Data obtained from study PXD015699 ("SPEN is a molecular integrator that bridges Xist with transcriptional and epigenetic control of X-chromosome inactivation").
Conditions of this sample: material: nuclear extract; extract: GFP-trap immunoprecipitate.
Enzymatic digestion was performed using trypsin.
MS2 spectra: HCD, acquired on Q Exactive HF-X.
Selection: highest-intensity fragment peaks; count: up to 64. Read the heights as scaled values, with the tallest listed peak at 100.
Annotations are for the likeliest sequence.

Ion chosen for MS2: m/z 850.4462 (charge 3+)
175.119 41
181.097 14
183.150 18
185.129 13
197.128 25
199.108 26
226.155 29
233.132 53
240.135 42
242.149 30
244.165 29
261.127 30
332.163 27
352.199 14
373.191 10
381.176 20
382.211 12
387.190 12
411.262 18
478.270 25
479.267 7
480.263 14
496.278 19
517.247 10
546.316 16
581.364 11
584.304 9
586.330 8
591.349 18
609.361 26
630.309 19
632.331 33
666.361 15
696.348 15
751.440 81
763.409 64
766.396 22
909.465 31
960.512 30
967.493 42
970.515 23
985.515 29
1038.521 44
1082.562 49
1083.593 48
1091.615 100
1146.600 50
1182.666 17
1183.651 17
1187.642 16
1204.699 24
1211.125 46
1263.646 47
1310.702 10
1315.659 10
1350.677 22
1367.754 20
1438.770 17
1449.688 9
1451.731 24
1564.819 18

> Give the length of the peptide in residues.
Residue count: 23.

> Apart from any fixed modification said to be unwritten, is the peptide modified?
None to report.

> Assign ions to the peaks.
175.119 (y1), 909.465 (y8), 1038.521 (y9), 1263.646 (y11), 632.331 (y11²⁺), 1350.677 (y12), 1451.731 (y13), 1564.819 (y14), 960.512 (y17²⁺), 1146.600 (y21²⁺), 1211.125 (y22²⁺), 387.190 (b3), 630.309 (b6), 985.515 (b9), 240.135 (b2-H2O), 967.493 (b9-H2O)

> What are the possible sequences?
KEESGVLEILTSPKESTFAAWAR - 99%

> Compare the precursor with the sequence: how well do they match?
Using the theoretical m/z of 850.4464, one obtains an error of -0.2 ppm.

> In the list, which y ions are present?
y1, y8, y9, y11, y12, y13, y14, y17, y21 and y22.

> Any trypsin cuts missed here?
2, C-terminal to K1 and K14.

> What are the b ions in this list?
b3, b6 and b9.